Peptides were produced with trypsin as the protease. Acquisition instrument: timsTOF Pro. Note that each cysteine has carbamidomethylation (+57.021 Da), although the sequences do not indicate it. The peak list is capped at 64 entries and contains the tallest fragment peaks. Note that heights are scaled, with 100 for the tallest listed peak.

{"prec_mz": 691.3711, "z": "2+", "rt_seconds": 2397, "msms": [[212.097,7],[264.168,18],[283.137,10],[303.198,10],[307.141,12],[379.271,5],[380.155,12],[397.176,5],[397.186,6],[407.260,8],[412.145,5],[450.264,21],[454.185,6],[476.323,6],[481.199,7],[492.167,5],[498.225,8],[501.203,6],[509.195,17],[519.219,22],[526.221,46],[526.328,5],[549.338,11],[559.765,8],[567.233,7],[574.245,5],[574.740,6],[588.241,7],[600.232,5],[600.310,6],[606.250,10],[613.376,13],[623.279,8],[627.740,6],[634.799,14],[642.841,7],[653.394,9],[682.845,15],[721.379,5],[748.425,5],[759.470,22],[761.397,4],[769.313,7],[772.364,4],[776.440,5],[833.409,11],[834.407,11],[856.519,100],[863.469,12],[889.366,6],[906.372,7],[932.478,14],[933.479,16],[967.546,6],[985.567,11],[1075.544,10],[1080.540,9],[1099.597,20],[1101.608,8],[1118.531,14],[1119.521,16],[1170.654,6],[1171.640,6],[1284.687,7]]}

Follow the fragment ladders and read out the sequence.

Taking the precursor at m/z 691.3711 with its charge of 2+, we get a neutral mass of 1380.728 Da.

y series read C-terminus first; origin at water plus a proton (19.018):
y? 303.198: +284.180 = possibly K + R
y? 450.264: +147.066 = F
y? 549.338: +99.074 = V
y? 759.470: +210.132 = possibly L/I + P
y? 856.519: +97.049 = P
y? 985.567: +129.048 = E
y? 1099.597: +114.030 = N
y? 1170.654: +71.057 = A
y? 1284.687: +114.033 = N
From the last y ion to the whole peptide (MH+): 97.05 = P

Reading from the N-terminal end, the b series starts at a proton (1.007):
b? 283.137: +282.130 = an unassigned stretch
b? 397.186: +114.049 = N
b? 526.221: +129.035 = E
b? 623.279: +97.058 = P
b? 833.409: +210.130 = possibly L/I + P
b? 932.478: +99.069 = V

Sequence with mass gaps: PNANEP{210.130}VF{284.180}.

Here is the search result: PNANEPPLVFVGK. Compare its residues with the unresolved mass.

The gap of 210.130 is PL, calculated 210.137.
The gap of 284.180 is VGK, calculated 284.185.
The whole peptide comes to 1380.740 Da, against 1380.728 measured.

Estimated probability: 99%
Ions assigned:
mz,ion
283.137,b3
303.198,y3
380.155,b4-NH3
397.186,b4
407.260,int PPLV
450.264,y4
498.225,a5
509.195,b5-NH3
526.221,b5
549.338,y5
606.250,b6-NH3
623.279,b6
642.841,y12(2+)
653.394,int PPLVFV
759.470,y7
833.409,b8
834.407,b8 M+1
856.519,y8
932.478,b9
933.479,b9 M+1
967.546,y9-H2O
985.567,y9
1099.597,y10
1170.654,y11
1284.687,y12